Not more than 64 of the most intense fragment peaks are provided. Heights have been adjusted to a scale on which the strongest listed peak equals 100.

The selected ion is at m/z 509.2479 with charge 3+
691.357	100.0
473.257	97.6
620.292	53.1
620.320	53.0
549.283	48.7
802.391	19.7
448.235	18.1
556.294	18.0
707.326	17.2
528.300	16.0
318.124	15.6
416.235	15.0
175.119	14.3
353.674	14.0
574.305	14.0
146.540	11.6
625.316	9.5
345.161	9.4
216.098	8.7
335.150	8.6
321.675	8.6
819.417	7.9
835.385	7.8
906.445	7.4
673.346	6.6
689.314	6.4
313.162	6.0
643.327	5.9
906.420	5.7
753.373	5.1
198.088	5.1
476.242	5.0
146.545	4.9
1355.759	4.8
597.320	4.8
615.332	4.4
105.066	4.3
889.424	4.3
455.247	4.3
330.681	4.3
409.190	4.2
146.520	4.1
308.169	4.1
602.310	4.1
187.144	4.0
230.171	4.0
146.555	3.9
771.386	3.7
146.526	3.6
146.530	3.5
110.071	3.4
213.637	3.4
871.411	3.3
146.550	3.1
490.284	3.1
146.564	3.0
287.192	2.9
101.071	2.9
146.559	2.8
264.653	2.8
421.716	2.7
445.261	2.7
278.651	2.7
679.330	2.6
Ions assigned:
y1 +R	175.119
y2 +C(cam)	335.150
y3 +I	448.235
y4 +T	549.283
y5 +A	620.320
y6 +A	691.357
y7 +Q	819.417
y8 +S	906.445
b1 +(tmt)-G	287.192
b2 +E	416.235
b3 +G	473.257
b4 +M(ox)	620.292
b5 +S	707.326
b6 +Q	835.385
b7 +A	906.420
y2-NH3	318.124
y5-H2O	602.310
y6-H2O	673.346
y7-NH3	802.391
y8-NH3	889.424
b3-H2O	455.247
b4-CH4SO	556.294
b5-CH4SO	643.327
b5-H2O	689.314
b6-CH4SO	771.386
a3	445.261
a5	679.330
int(SQ-H2O)	198.088
int(SQ)	216.098
immonium Q	101.071
cleaved tag	230.171
What it could be: {"(tmt)-GEGM(ox)SQAATIC(cam)R": "99%"}
Chemical formula: C57[13C]4H105N18[15N]O22S2; Calculated monoisotopic mass: 1524.7228 Da; Precursor mass error: -0.6 ppm; Intensity explained: 76%; Backbone bonds with an ion: 11 of 11; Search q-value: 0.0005; Taxon: Mus musculus; Residues the ladder does not order: none

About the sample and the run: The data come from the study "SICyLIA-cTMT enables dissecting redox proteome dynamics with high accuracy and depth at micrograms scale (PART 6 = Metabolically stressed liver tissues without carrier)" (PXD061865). Species sampled: Mus musculus. Recorded for this sample: strain: C57BL/6J background; material: liver; tmt channels: wild type and ob/ob mouse livers. The proteins had been digested by trypsin. Run on Orbitrap Fusion Lumos. These are deconvoluted peaks, so an ion of higher charge, the precursor included, can appear at its 1+ m/z.